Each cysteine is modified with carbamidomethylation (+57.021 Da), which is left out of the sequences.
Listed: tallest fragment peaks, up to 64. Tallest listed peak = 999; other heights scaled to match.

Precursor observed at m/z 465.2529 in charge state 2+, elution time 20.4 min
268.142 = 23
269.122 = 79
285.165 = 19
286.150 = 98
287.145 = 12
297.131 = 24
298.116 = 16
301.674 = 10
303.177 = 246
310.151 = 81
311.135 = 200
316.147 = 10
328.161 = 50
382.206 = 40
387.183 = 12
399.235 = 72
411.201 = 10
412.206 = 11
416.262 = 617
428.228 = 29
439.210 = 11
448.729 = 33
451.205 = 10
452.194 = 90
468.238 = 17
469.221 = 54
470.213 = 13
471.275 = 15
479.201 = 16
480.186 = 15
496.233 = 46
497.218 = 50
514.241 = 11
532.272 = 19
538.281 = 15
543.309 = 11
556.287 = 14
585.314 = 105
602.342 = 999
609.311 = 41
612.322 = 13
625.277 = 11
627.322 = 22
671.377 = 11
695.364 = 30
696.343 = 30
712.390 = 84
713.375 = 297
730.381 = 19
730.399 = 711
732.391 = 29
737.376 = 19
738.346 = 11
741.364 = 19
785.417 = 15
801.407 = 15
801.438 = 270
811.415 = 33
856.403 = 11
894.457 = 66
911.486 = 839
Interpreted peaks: 303.177 (y2) | 416.262 (y3) | 602.342 (y4) | 301.674 (y4^2) | 730.399 (y5) | 801.438 (y6) | 328.161 (b3) | 514.241 (b4) | 627.322 (b5) | 285.165 (y2-18) | 286.150 (y2-17) | 399.235 (y3-17) | 585.314 (y4-17) | 713.375 (y5-17) | 310.151 (b3-18) | 311.135 (b3-17) | 496.233 (b4-18) | 497.218 (b4-17) | 609.311 (b5-18) | 737.376 (b6-18) | 428.228 (internal QWL) | 556.287 (internal QWLQ)
Rank 1: QAQWLQR
Confidence: 99%
Could also be: none close
Mods: none | Formula: C41H64N14O11 | Monoisotopic mass: 928.4879 Da | Mass error: +3.6 ppm | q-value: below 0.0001 | Protein match: Peptidoglycan-associated lipoprotein (pal, P0A3S9) | Protein positions: 81-87 | Species: Brucella abortus | Precursor neutral mass: 928.491 Da | Order taken from the database: Q6-R7

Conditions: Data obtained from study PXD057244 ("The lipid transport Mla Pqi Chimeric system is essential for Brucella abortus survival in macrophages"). The sample analysed here came from Brucella abortus. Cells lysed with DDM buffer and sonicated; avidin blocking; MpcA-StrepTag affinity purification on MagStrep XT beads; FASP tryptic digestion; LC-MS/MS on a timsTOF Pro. The sample: material: cell lysate; extract: Strep-tag affinity pull-down of MpcA (MagStrep XT beads). The peptides result from digestion with trypsin. These spectra were measured on timsTOF Pro.